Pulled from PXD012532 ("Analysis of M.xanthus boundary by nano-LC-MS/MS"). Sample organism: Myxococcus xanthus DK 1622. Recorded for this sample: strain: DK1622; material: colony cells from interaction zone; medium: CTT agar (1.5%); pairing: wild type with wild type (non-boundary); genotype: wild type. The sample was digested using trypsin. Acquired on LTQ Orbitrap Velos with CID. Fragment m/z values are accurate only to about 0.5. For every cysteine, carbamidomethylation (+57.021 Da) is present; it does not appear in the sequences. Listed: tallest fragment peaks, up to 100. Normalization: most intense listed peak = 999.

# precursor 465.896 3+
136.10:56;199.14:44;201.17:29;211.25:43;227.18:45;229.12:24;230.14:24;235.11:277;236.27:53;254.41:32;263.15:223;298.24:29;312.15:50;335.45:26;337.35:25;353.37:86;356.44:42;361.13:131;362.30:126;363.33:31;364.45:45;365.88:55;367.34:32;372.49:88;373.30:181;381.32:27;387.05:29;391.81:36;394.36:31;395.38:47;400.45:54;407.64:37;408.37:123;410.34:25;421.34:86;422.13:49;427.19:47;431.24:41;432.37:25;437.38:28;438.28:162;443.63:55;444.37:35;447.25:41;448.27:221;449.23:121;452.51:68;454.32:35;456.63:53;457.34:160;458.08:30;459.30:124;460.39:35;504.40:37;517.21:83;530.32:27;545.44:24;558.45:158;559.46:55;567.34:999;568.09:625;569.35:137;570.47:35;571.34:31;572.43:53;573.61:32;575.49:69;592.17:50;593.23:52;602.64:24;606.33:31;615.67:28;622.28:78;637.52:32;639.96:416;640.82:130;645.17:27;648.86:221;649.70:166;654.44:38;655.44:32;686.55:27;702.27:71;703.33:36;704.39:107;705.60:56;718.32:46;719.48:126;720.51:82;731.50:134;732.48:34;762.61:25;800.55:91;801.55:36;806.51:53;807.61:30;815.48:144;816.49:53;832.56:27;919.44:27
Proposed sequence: VYTEAMEIFHR (very high)
Modifications: none | Explained intensity: 32% | Bond coverage: 7 of 10 | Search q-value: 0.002 | Organism: Myxococcus xanthus | Precursor neutral mass: 1394.666 Da | Peptide ends: one end was not made by the enzyme | Order not shown by the fragments: E4-A5, M6-E7, H10-R11
Ion assignments: y2 (312.15); y3 (459.30); y4 (572.43); y6 (832.56); y8 2+ (517.21); y9 2+ (567.34); y10 2+ (648.86); b2 (263.15); y9-H2O 2+ (558.45); y10-H2O 2+ (639.96); a2 (235.11); immonium Y (136.10); y3 iso1 (460.39)